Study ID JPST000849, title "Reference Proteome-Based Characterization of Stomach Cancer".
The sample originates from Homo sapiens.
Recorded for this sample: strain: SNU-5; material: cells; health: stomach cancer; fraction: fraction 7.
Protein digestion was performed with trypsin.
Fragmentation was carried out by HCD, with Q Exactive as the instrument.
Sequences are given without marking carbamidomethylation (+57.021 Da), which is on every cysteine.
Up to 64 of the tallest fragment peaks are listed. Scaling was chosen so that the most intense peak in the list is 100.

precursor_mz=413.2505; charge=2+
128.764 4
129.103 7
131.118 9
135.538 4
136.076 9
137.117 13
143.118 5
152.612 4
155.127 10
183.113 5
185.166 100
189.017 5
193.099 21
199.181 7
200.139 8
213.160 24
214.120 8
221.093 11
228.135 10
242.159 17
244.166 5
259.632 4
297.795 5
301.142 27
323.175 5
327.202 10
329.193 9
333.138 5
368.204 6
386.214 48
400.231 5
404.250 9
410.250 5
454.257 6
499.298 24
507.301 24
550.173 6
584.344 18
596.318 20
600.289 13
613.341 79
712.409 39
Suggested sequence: IVNLGSSK[Label:13C(6)15N(2)], probability 0.99
Monoisotopic mass: 824.4847 Da; Mass error: +2.1 ppm; Explained intensity: 69%; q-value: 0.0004; Source protein: PHD finger-like domain-containing protein 5A (PHF5A, Q7RTV0); Residues: 88-95; Taxon: Homo sapiens; Measured neutral mass: 824.486 Da; Residues the ladder does not order: none
Fragment annotation: 185.166 a2; 613.341 y6; 386.214 y4; 712.409 y7; 213.160 b2; 499.298 y5; 596.318 y6-NH3; 584.344 b6; 242.159 y2; 137.117 y1-H2O; 228.135 int(NL); 155.127 y1; 327.202 b3; 404.250 parent-H2O^2; 329.193 y3; 200.139 int(NL-CO); 214.120 int(VN); 368.204 y4-H2O